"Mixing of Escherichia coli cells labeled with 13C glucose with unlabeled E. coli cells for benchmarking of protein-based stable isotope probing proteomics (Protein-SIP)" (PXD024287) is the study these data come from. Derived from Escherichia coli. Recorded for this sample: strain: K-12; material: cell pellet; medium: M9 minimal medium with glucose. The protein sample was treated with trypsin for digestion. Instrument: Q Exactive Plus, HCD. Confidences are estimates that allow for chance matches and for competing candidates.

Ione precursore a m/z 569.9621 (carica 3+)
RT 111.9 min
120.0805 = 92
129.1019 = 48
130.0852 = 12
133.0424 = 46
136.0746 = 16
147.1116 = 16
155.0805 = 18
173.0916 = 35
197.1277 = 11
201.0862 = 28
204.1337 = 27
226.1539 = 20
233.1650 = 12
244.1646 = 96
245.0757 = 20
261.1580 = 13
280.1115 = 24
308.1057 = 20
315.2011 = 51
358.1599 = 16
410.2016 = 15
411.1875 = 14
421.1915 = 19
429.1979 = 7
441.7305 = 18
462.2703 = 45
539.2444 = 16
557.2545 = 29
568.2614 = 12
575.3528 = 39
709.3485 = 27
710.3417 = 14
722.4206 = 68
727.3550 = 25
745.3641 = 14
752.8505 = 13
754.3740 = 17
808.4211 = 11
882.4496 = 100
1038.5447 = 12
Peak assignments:
y1: 147.1116
y2: 244.1646
y3: 315.2011
y4: 462.2703
y5: 575.3528
y6: 722.4206
y7: 882.4496
y7++: 441.7305
y9: 1038.5447
b5: 557.2545
b7: 727.3550
y1-H2O: 129.1019
y1-NH3: 130.0852
y2-H2O: 226.1539
b4-H2O: 410.2016
b4-NH3: 411.1875
b5-H2O: 539.2444
b7-H2O: 709.3485
b8-H2O: 808.4211
FL-CO internal: 233.1650
DE internal: 245.0757
FL internal: 261.1580
C[+57.0215]F-CO internal: 280.1115
C[+57.0215]F internal: 308.1057
LDE internal: 358.1599
C[+57.0215]FL internal: 421.1915
ALDE internal: 429.1979
immonium F: 120.0805
immonium C(cam): 133.0424
Interpretation: QALDELGVC[+57.0215]FLFAPK
How sure: confident
Not ruled out: none found
Formula: C79H122N18O22S | Precursor mass error: -3.3 ppm | Intensity explained: 82% | Cleavages seen: 10 of 14 | Protein: Bifunctional protein TrpGD (trpGD, P00904) | Residues: 338-352 | Organism: Escherichia coli | Observed mass: 1706.864 Da